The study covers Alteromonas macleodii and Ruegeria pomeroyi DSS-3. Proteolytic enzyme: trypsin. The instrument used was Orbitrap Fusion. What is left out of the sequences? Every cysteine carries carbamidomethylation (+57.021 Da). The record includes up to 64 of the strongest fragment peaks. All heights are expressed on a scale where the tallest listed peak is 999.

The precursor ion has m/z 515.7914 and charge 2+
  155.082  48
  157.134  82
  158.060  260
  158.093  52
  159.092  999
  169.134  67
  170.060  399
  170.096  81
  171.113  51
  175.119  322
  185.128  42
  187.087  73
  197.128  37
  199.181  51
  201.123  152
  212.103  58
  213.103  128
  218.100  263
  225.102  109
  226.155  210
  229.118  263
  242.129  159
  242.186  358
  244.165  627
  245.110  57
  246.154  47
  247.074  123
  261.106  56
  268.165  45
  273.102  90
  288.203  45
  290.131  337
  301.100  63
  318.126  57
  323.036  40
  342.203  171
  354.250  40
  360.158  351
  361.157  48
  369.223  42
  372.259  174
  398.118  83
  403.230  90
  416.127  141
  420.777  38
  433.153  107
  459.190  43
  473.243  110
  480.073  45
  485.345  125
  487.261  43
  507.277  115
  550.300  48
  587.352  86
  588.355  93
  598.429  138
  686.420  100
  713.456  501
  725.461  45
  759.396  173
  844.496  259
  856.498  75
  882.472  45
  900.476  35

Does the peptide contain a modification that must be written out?
No, there is none to report.

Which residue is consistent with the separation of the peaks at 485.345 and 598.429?
Difference 113.084, in line with leucine or isoleucine (L/I) (residue mass 113.084).

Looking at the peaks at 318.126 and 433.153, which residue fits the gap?
The spacing comes out at 115.027. That corresponds to aspartate (D), residue mass 115.027.

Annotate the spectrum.
| m/z | ion |
|---|---|
| 244.165 | y2 |
| 372.259 | y3 |
| 485.345 | y4 |
| 598.429 | y5 |
| 713.456 | y6 |
| 844.496 | y7 |
| 318.126 | b2 |
| 433.153 | b3 |
| 226.155 | y2-H2O |
| 354.250 | y3-H2O |
| 290.131 | a2 |
| 507.277 | precursor-NH3(2+) |
| 342.203 | int(DIL) |
| 360.158 | int(MDI) |
| 473.243 | int(MDIL) |
| 159.092 | W immonium |

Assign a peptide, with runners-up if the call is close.
WMDILKPK (confidence 0.99)

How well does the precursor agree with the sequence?
The expected m/z is 515.7913, making the error +0.1 ppm.

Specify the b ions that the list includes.
b2 and b3.

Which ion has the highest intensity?
That's W immonium at m/z 159.092, in other words the immonium ion of tryptophan.

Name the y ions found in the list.
y2, y3, y4, y5, y6 and y7.